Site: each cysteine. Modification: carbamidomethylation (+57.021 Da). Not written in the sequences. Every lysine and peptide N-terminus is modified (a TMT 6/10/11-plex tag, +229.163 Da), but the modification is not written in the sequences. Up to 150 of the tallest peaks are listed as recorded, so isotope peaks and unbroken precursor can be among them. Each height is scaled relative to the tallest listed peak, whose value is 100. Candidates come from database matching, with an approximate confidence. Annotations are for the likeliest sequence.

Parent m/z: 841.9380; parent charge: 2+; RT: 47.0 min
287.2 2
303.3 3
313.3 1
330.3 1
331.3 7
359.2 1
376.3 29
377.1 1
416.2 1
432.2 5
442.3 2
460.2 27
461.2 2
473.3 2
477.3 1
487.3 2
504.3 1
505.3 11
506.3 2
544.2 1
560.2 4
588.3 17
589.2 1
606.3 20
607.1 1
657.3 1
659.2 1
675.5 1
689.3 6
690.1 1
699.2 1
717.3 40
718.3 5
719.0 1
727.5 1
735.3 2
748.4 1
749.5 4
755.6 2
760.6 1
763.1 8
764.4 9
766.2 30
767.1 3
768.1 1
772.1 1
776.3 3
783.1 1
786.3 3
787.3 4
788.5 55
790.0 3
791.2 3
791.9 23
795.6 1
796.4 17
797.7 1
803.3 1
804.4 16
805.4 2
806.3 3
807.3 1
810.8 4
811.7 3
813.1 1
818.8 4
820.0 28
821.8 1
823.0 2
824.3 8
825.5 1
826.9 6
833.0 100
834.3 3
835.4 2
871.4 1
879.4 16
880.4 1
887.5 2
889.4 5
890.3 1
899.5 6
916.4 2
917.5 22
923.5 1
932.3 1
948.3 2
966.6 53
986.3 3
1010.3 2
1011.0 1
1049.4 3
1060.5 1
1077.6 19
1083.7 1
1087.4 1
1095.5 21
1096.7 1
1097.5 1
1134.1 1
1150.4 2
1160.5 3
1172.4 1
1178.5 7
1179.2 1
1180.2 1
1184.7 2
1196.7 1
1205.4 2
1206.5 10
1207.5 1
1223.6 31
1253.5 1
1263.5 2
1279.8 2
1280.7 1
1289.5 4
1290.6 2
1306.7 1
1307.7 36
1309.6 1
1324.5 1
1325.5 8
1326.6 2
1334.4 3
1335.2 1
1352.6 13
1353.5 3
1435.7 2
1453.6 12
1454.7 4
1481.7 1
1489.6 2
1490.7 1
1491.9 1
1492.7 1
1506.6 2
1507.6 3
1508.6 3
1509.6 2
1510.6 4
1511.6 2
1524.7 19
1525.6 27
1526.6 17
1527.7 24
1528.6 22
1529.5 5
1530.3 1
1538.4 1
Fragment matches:
833.0: p-H2O++
966.6: y6
717.3: b4
1307.7: b9
1223.6: y8
766.2: y4
376.3: y1
460.2: b2
917.5: b6
1095.5: y7
606.3: y3
1077.6: b7 or y7-H2O
588.3: b3
804.4: b5
879.4: y5
1352.6: y9
505.3: y2
1206.5: y8-NH3
331.3: b1
1178.5: b8
689.3: a4
899.5: b6-H2O
432.2: a2
718.3: b4 iso1
889.4: a6
1289.5: b9-H2O
560.2: a3
787.3: b5-NH3
303.3: a1
767.1: y4 iso1
1353.5: y9 iso1
1049.4: a7
776.3: a5
1160.5: b8-H2O
786.3: b5-H2O
487.3: y2-H2O
461.2: b2 iso1
506.3: y2 iso1
948.3: y6-H2O
805.4: b5 iso1
607.1: y3 iso1
880.4: y5 iso1
1096.7: y7 iso1
1207.5: y8-NH3 iso1
589.2: b3 iso1
ID: TEQESLCTEK (secure, 99%)
Modified residues: only the fixed ones; Molecular formula: C64[13C]8H121N15[15N]2O26S; Theoretical neutral mass: 1681.8598 Da; Error: +1.0 ppm; Explained intensity: 58%; Cleavages seen: 9 of 9; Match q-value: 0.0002; Species: Mus musculus; Stretches of unproven order: none

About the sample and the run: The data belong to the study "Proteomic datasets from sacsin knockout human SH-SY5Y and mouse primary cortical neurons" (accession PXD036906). Sample: Mus musculus. Protease: trypsin. Peptides were fragmented with CID. Expect fragment mass errors of up to 0.5 m/z.